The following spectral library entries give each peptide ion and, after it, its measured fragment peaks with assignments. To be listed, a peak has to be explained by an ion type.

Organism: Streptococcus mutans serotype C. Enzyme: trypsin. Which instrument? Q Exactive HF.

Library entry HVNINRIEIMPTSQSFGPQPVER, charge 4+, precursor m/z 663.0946
[209.140,3952] a2+
[237.134,4104] b2+
[283.142,2526] int(GPQ)
[304.165,771] y2+
[363.201,1046] y6++
[403.225,697] y3+
[488.769,2260] b8++
[500.283,10000] y4+
[545.310,5561] b9++
[610.829,5357] b10++
[628.341,885] y5+
[709.884,1295] b12++
[725.392,8967] y6+
[744.390,970] b13-H2O++
[782.418,9450] y7+
[852.442,934] b15-NH3++
[893.433,1180] y16-NH3++
[929.484,4346] y8+
[976.526,1086] b8+
[1016.511,2894] y9+
[1089.603,1043] b9+
[1192.660,841] a10+
[1220.661,5208] b10+
Estimated probability: 99%

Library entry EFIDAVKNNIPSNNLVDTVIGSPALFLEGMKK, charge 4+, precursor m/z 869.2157
[249.123,4412] a2+
[259.107,759] b2-H2O+
[275.209,436] y2+
[277.118,3354] b2+
[282.181,446] int(PAL)
[298.140,2252] int(VDT-H2O)
[299.137,869] int(PSN)
[300.155,757] int(IDA)
[316.151,1791] int(VDT)
[342.176,1017] int(NNI)
[344.197,389] y6-H2O++
[357.187,682] int(KNN)
[372.192,1185] b3-H2O+
[413.177,2437] int(PSNN)
[463.268,1887] y4+
[470.271,1990] int(KNNI)
[487.217,1740] b4-H2O+
[526.261,3386] int(PSNNL)
[558.253,2095] b5-H2O+
[558.804,361] y10-NH3++
[567.320,1995] y10++
[576.268,1124] b5+
[592.309,1082] y5+
[625.327,1772] int(PSNNLV)
[657.322,910] b6-H2O+
[675.335,1148] b6+
[687.380,304] y6-H2O+
[695.887,1002] y13++
[705.404,1399] y6+
[852.465,3015] y7+
[899.459,781] b8-H2O+
[902.993,720] y17++
[917.474,718] b8+
[965.552,1552] y8+
[1013.505,2074] b9-H2O+
[1031.513,3999] b9+
[1116.598,420] y10-NH3+
[1126.572,854] b10-H2O+
[1127.579,1328] b21++
[1133.641,7388] y10+
[1144.595,3098] b10+
[1156.613,323] y22-H2O++
[1165.627,2355] y22++
[1220.660,2288] y11+
[1259.658,386] y12-H2O+
[1277.691,10000] y12+
[1390.775,6372] y13+
[1489.833,1337] y14+
[1590.879,930] y15+
[1705.898,2290] y16+
[1804.963,815] y17+
[1805.967,1201] y17+ M+1
Estimated probability: 99%

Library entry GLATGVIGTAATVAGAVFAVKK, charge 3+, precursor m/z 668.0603
[143.118,9253] a2+
[145.097,658] int(AT-CO)
[147.113,1331] y1+
[157.134,490] int(LA-CO)
[159.076,691] int(TG)
[171.113,7314] b2+
[173.092,2502] int(AT)
[185.129,550] int(LA)
[201.123,1014] int(TV)
[212.102,2559] int(ATG-H2O)
[228.134,632] int(VAG)
[230.114,1124] int(ATG)
[242.150,2925] b3+
[254.149,1345] int(IGT-H2O)
[258.145,1624] int(TGV)
[272.161,620] int(IGT)
[275.208,2030] y2+
[301.152,586] int(GTAA)
[325.188,1202] b4-H2O+
[329.181,1793] int(ATGV)
[343.194,1426] b4+
[374.275,709] y3+
[382.207,1333] b5-H2O+
[400.219,723] b5+
[445.314,556] y4+
[471.289,738] a6+
[481.278,2368] b6-H2O+
[499.286,730] b6+
[592.382,1869] y5+
[658.387,1471] y14-H2O++
[691.447,728] y6+
[752.446,2208] y16++
[762.480,559] y7+
[819.508,6445] y8+
[890.545,10000] y9+
[989.607,3938] y10+
[1090.663,4773] y11+
[1232.750,2096] y13+
[1390.814,2764] y15+
Estimated probability: 99%